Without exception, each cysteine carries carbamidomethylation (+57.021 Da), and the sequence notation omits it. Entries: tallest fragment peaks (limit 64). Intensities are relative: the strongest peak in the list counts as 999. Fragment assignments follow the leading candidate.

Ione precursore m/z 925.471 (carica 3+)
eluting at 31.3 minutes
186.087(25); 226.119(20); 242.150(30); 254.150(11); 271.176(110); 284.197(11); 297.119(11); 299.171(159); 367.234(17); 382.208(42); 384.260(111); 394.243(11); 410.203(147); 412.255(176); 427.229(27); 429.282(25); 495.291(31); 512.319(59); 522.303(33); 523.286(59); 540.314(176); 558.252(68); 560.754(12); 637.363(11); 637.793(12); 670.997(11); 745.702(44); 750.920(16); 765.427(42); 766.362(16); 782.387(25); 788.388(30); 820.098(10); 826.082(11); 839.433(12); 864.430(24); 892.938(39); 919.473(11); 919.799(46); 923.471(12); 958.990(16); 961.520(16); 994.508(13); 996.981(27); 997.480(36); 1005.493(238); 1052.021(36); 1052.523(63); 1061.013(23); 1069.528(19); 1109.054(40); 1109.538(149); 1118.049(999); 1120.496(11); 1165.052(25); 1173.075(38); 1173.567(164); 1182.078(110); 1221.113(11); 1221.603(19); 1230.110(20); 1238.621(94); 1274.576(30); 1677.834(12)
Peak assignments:
186.087 → b3
226.119 → internal QP
242.150 → internal LQ
254.150 → internal GPV
271.176 → a4
284.197 → internal GLL
299.171 → b4
382.208 → internal QGPV
384.260 → a5
394.243 → b5-H2O
412.255 → b5
512.319 → a6
522.303 → b6-H2O
523.286 → b6-NH3
540.314 → b6
558.252 → y6
560.754 → y12++
637.363 → b7
637.793 → y14++
750.920 → b15++
765.427 → b8
766.362 → y16++
864.430 → y18++
892.938 → y19++
919.473 → prec-H2O+++
919.799 → prec-NH3+++
996.981 → y21-NH3++
997.480 → y21-NH3++ M+1
1005.493 → y21++
1061.013 → y22-NH3++
1069.528 → y22++
1109.538 → y23-NH3++
1118.049 → y23++
1120.496 → y12
1173.075 → y24-H2O++
1173.567 → y24-NH3++
1182.078 → y24++
1230.110 → y25-NH3++
1238.621 → y25++
1274.576 → y14
Proposed sequence: GAGLLQPQPQGPVRTPGPPSGSHPAAADN
Posterior probability: 0.90
Could also be: nothing close
Elemental formula: C119H188N38O39; Calculated monoisotopic mass: 2773.3896 Da; Explained intensity: 83%; Bond coverage: 12 of 28; Stretches of unproven order: G1-G3, P9-Q10, P12-V13, R14-T15, P16-G17, P18-H23, P24-N29

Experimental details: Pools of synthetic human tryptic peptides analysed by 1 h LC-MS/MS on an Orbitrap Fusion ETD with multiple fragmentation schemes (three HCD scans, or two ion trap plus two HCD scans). Recorded for this sample: run type: standard. The peptide ions were fragmented by HCD. The sample consists of synthetic peptides.